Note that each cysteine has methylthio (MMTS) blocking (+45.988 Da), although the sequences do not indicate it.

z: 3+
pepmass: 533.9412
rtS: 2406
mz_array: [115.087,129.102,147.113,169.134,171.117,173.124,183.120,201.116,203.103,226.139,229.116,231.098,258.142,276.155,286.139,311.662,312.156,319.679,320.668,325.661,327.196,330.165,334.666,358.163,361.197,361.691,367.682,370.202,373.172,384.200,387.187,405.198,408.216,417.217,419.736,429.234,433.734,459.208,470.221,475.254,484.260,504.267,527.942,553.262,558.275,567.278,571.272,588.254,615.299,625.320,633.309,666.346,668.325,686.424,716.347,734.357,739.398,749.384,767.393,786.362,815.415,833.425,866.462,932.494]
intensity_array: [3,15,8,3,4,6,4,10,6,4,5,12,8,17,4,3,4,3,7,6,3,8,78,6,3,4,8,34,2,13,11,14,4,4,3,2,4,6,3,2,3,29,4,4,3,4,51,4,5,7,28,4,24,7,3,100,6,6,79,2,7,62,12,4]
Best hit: TPKDEPVVTEVEEK
Estimated confidence: 99%
Modified residues: none; Elemental formula: C69H114N16O27; Theoretical neutral mass: 1598.8039 Da; Mass error: -1.3 ppm; Matched intensity: 85%; Cleavages seen: 9 of 13; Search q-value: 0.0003; Neutral mass: 1598.802 Da; Order taken from the database: T1-E5
Peak labels: y6 (734.357), b7 (767.393), b6^2 (334.666), y7 (833.425), b5 (571.272), y4 (504.267), y5 (633.309), b6 (668.325), y2 (276.155), y1-H2O (129.102), y3 (405.198), b7^2 (384.200), b8 (866.462), int TE (231.098), y3-H2O (387.187), y6^2 (367.682), y2-H2O (258.142), y1 (147.113), int VTE (330.165), y7-H2O (815.415), b7-H2O (749.384), a7 (739.398), y3^2 (203.103), int TEVE (459.208), b6-H2O^2 (325.661), int EVE (358.163), int EV (229.116), y5-H2O (615.299), int VTE-H2O (312.156), int PKDEP (567.278), precursor-H2O^3 (527.942), b5-H2O (553.262), y7^2 (417.217), int PKDEPV (666.346), y8 (932.494), b5^2 (286.139), b8^2 (433.734), int PKDE (470.221), y6-H2O (716.347), b9^2 (484.260), int VVTE (429.234), b9-H2O^2 (475.254), int KDE (373.172)

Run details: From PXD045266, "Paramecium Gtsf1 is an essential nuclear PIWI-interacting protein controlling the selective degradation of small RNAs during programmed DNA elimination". The biological source of the sample is Paramecium triaurelia. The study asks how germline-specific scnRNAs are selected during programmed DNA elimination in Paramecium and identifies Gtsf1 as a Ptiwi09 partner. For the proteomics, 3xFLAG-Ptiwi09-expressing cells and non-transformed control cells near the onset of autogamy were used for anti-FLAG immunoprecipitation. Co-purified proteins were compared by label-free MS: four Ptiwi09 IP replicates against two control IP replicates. Cleavage enzyme: trypsin. Mass spectrometer: LTQ Orbitrap Elite.